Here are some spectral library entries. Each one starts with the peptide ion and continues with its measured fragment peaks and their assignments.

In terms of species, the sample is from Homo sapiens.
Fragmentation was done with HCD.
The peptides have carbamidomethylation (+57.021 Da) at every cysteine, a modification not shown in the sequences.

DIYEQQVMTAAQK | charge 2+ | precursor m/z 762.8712
(129.102, 70) (y_1-H2O),(130.086, 64) (y_1-NH3),(136.076, 928) (immonium Y),(147.113, 149) (y_1),
(156.102, 27),(183.113, 29),(199.181, 449),(200.103, 54) (AQ internal),
(201.123, 999) (a_2),(227.175, 161),(229.118, 600) (b_2),(240.098, 155) (EQ-H2O internal),
(257.125, 115) (QQ internal),(257.160, 86) (y_2-H2O),(258.108, 63) (EQ internal),(258.145, 155) (y_2-NH3),
(265.118, 239) (YE-CO internal),(275.171, 155) (y_2),(293.113, 552) (YE internal),(310.140, 28),
(311.171, 29),(339.166, 70),(346.209, 339) (y_3),(347.160, 132),
(356.192, 48) (QQV internal),(368.158, 93),(373.173, 30),(392.181, 320) (b_3),
(417.245, 339) (y_4),(421.172, 178) (YEQ internal),(434.191, 51),(438.195, 38),
(467.223, 49),(485.240, 56),(486.258, 44),(493.228, 44) (a_4),
(493.757, 172) (y_9-H2O(2+)),(518.293, 446) (y_5),(521.224, 194) (b_4),(549.231, 80) (YEQQ internal),
(631.298, 60),(640.306, 65) (y_11-NH3(2+)),(648.298, 69),(649.335, 882) (y_6),
(658.784, 123),(748.402, 547) (y_7),(777.338, 86) (b_6),(779.332, 28),
(788.327, 198),(844.864, 53),(858.431, 63),(859.433, 255) (y_8-NH3),
(876.460, 497) (y_8),(901.404, 204),(917.867, 29),(974.409, 51),
(987.495, 275) (y_9-NH3),(1004.521, 409) (y_9),(1030.954, 201),(1087.992, 74),
(1115.543, 28) (y_10-H2O),(1116.545, 80) (y_10-NH3),(1133.563, 390) (y_10),(1296.629, 188) (y_11)
Chance of being right: 99%

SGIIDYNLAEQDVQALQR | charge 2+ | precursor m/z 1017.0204
(129.102, 30),(148.306, 38),(168.855, 34),(175.119, 124) (y_1),
(180.923, 42),(249.074, 43),(249.394, 48),(258.145, 414) (b_3),
(267.826, 50),(303.178, 123) (y_2),(371.229, 65) (b_4),(416.263, 202) (y_3),
(420.578, 47),(468.246, 112) (b_5-H2O),(486.258, 68) (b_5),(487.300, 347) (y_4),
(520.442, 88),(536.238, 92),(601.415, 67),(615.356, 334) (y_5),
(714.429, 312) (y_6),(742.893, 61),(746.337, 196) (b_7-NH3),(829.458, 371) (y_7),
(858.429, 72) (b_8-H2O),(885.394, 59),(957.515, 447) (y_8),(1009.027, 71),
(1068.544, 93) (y_9-H2O),(1086.558, 665) (y_9),(1087.541, 161),(1157.598, 999) (y_10),
(1270.670, 460) (y_11),(1384.725, 296) (y_12),(1385.707, 85),(1547.759, 221),
(1548.803, 165),(1662.791, 209) (y_14),(1741.833, 78)
Chance of being right: 99%

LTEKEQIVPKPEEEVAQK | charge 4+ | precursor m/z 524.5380
(129.102, 894) (y_1-H2O),(130.086, 122) (y_1-NH3),(131.082, 109),(142.123, 56),
(143.118, 52),(147.113, 189) (y_1),(185.165, 46),(187.144, 250) (a_2),
(197.129, 49) (b_2-H2O),(199.108, 47),(203.103, 95),(213.033, 216),
(215.139, 132) (b_2),(220.075, 198),(226.155, 440),(227.103, 54),
(231.098, 47),(240.135, 155),(248.070, 328),(258.109, 82),
(258.145, 117) (y_2-NH3),(260.197, 156),(275.172, 76) (y_2),(313.151, 48),
(346.209, 131) (y_3),(353.183, 55) (EQI-H2O internal),(356.146, 54) (PEE internal),(369.178, 44),
(371.193, 76) (EQI internal),(375.224, 46),(400.730, 155),(426.235, 61),
(445.278, 86) (y_4),(465.232, 224) (y_8(2+)),(485.189, 99) (PEEE internal),(488.236, 68) (TEKE internal),
(529.280, 65) (y_9(2+)),(541.262, 329),(577.808, 137) (y_10(2+)),(583.308, 51) (b_5-H2O),
(584.257, 95) (PEEEV internal),(598.357, 84),(602.354, 67),(616.295, 90),
(627.340, 63) (y_11(2+)),(654.348, 88),(655.295, 47) (PEEEVA internal),(661.352, 54) (y_17(3+)),
(703.365, 59) (y_6),(703.401, 59),(710.337, 45) (PKPEEE internal),(729.379, 208) (b_6),
(765.330, 45),(800.453, 999),(809.404, 82),(812.435, 74) (y_14(2+)),
(828.449, 61),(832.409, 102) (y_7),(842.459, 55) (b_7),(847.461, 60),
(876.479, 55) (y_15(2+)),(880.443, 78),(929.459, 647) (y_8),(1154.606, 198) (y_10)
Chance of being right: 99%

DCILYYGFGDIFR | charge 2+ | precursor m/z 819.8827
(120.080, 316) (immonium F),(129.066, 31),(129.102, 31),(130.065, 164),
(133.042, 35) (immonium C(cam)),(133.060, 205),(136.075, 208) (immonium Y),(143.117, 33),
(153.133, 37),(155.081, 47),(159.078, 39),(159.091, 233),
(169.133, 39),(170.060, 35),(171.112, 34),(175.119, 139) (y_1),
(181.138, 55),(183.149, 32),(185.091, 37),(199.179, 30),
(200.102, 34),(201.123, 33),(213.087, 53),(215.139, 37),
(226.117, 29),(228.133, 40),(242.149, 33),(242.718, 93),
(246.125, 35) (CI-CO internal),(248.069, 105) (a_2),(249.158, 42) (LY-CO internal),(259.038, 55),
(270.107, 33),(270.180, 89),(274.122, 52) (CI internal),(276.064, 999) (b_2),
(276.094, 34),(277.154, 31) (LY internal),(298.139, 627),(320.121, 35) (FGD internal),
(322.186, 53) (y_2),(328.205, 42),(378.163, 97),(389.146, 549) (b_3),
(411.233, 35),(418.253, 45),(435.183, 36),(435.270, 269) (y_3),
(461.201, 29),(466.271, 35),(502.234, 57) (b_4),(550.297, 31) (y_4),
(607.315, 103) (y_5),(666.384, 38),(731.407, 29),(734.599, 39),
(737.425, 37),(754.386, 45) (y_6),(811.406, 512) (y_7),(822.890, 45),
(974.471, 682) (y_8),(1137.530, 707) (y_9),(1250.614, 497) (y_10),(1363.691, 100) (y_11)
Chance of being right: 99%